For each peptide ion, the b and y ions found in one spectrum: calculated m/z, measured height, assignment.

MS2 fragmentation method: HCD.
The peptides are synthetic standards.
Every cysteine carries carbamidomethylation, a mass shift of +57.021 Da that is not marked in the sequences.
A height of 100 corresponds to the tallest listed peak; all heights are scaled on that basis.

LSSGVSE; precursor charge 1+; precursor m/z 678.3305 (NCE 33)
* 148.0604	12 = y1
* 201.1234	21 = b2
* 235.0925	100 = y2
* 345.1768	31 = b4
* 444.2453	34 = b5
* 478.2144	11 = y5

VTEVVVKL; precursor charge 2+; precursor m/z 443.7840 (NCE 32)
* 132.1019	54 = y1
* 201.1234	96 = b2
* 260.1969	100 = y2
* 330.1660	72 = b3
* 359.2653	47 = y3
* 429.2344	53 = b4
* 458.3337	33 = y4
* 528.3028	11 = b5
* 557.4021	31 = y5
* 686.4447	49 = y6
* 787.4924	60 = y7

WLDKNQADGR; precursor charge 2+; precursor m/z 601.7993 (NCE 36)
* 175.1190	32 = y1
* 232.1404	100 = y2
* 394.7041	6 = y7 2+
* 418.2045	16 = y4
* 452.2176	6 = y8 2+
* 508.7596	9 = y9 2+
* 546.2631	19 = y5
* 660.3060	54 = y6
* 788.4009	32 = y7
* 903.4279	85 = y8
* 1016.5120	16 = y9

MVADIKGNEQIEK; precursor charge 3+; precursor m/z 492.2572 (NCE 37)
* 147.1128	39 = y1
* 231.1162	31 = b2
* 259.1526	4 = y4 2+
* 276.1554	32 = y2
* 302.1533	3 = b3
* 389.2395	19 = y3
* 417.1802	3 = b4
* 473.2536	49 = y8 2+
* 517.2980	12 = y4
* 529.7957	25 = y9 2+
* 587.3091	8 = y10 2+
* 622.8277	17 = y11 2+
* 646.3406	8 = y5
* 672.3619	5 = y12 2+
* 760.3835	8 = y6
* 817.4050	100 = y7
* 945.5000	41 = y8
* 1058.5841	4 = y9
* 1173.6110	3 = y10

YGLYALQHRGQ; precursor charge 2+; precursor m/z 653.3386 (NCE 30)
* 147.0764	48 = y1
* 221.0921	37 = b2
* 334.1761	54 = b3
* 360.1990	25 = y3
* 369.7039	7 = y6 2+
* 405.2225	38 = y7 2+
* 486.7541	61 = y8 2+
* 497.2579	64 = y4
* 543.2961	36 = y9 2+
* 551.7933	13 = b9 2+
* 568.2766	13 = b5
* 571.8069	40 = y10 2+
* 580.3040	9 = b10 2+
* 625.3165	65 = y5
* 681.3607	7 = b6
* 738.4006	78 = y6
* 809.4377	100 = y7
* 946.4781	4 = b8
* 972.5010	65 = y8
* 1085.5851	7 = y9
* 1142.6066	8 = y10

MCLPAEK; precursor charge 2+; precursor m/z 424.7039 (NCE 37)
* 147.1128	21 = y1
* 222.6263	2 = y4 2+
* 276.1554	27 = y2
* 292.0784	23 = b2
* 347.1925	24 = y3
* 405.1625	2 = b3
* 444.2453	100 = y4
* 557.3293	16 = y5
* 717.3600	7 = y6

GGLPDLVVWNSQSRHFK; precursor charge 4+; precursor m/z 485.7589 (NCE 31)
* 115.0502	2 = b2
* 147.1128	13 = y1
* 228.1343	15 = b3
* 294.1812	14 = y2
* 325.1870	2 = b4
* 430.2230	2 = y10 3+
* 431.2401	3 = y3
* 440.2140	12 = b5
* 445.2356	11 = y7 2+
* 502.2570	44 = y8 2+
* 553.2980	30 = b6
* 571.6337	14 = y14 3+
* 595.2967	100 = y9 2+
* 644.8309	86 = y10 2+
* 652.3665	13 = b7
* 674.3733	8 = y5
* 694.3651	20 = y11 2+
* 750.9072	18 = y12 2+
* 802.4318	6 = y6
* 808.4206	16 = y13 2+
* 889.4639	10 = y7
* 1003.5068	15 = y8
* 1189.5861	4 = y9

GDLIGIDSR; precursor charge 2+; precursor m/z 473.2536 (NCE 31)
* 173.0557	4 = b2
* 175.1190	8 = y1
* 262.1510	54 = y2
* 286.1397	34 = b3
* 330.6874	2 = y6 2+
* 377.1779	9 = y3
* 399.2238	2 = b4
* 456.2453	2 = b5
* 490.2620	7 = y4
* 547.2834	100 = y5
* 660.3675	35 = y6
* 773.4516	3 = y7

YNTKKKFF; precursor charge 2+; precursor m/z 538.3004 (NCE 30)
* 166.0863	32 = y1
* 278.1135	64 = b2
* 313.1547	49 = y2
* 379.1612	17 = b3
* 382.2267	14 = b6 2+
* 399.7473	25 = y6 2+
* 441.2496	26 = y3
* 455.7609	100 = b7 2+
* 456.7687	88 = y7 2+
* 569.3446	33 = y4
* 635.3511	18 = b5
* 697.4396	29 = y5
* 763.4461	28 = b6
* 798.4872	65 = y6
* 910.5145	12 = b7
* 912.5302	19 = y7

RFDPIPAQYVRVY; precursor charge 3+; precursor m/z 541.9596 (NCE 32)
* 182.0812	12 = y1
* 281.1496	2 = y2
* 304.1768	3 = b2
* 315.1739	2 = b5 2+
* 350.1949	1 = y5 2+
* 363.7003	2 = b6 2+
* 414.2242	2 = y6 2+
* 419.2037	56 = b3
* 437.2507	10 = y3
* 498.2691	50 = y8 2+
* 516.2565	62 = b4
* 536.3191	20 = y4
* 603.3375	1 = y10 2+
* 629.3406	100 = b5
* 672.3646	3 = b11 2+
* 699.3824	40 = y5
* 721.8988	1 = b12 2+
* 797.4304	8 = b7
* 827.4410	38 = y6
* 898.4781	24 = y7
* 925.4890	5 = b8
* 995.5309	45 = y8

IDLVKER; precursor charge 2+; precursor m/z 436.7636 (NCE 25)
* 175.1190	20 = y1
* 229.1183	39 = b2
* 266.1661	3 = y4 2+
* 304.1616	9 = y2
* 322.7081	89 = y5 2+
* 342.2024	27 = b3
* 380.2216	100 = y6 2+
* 432.2565	66 = y3
* 441.2708	4 = b4
* 531.3250	53 = y4
* 644.4090	56 = y5
* 698.4083	6 = b6
* 759.4359	55 = y6

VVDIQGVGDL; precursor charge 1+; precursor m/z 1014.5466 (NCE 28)
* 132.1019	3 = y1
* 199.1441	14 = b2
* 247.1288	4 = y2
* 304.1503	8 = y3
* 314.1711	100 = b3
* 403.2187	5 = y4
* 427.2551	41 = b4
* 460.2402	16 = y5
* 555.3137	30 = b5
* 588.2988	44 = y6
* 612.3351	80 = b6
* 701.3828	7 = y7
* 711.4036	31 = b7
* 768.4250	5 = b8
* 816.4098	1 = y8
* 883.4520	8 = b9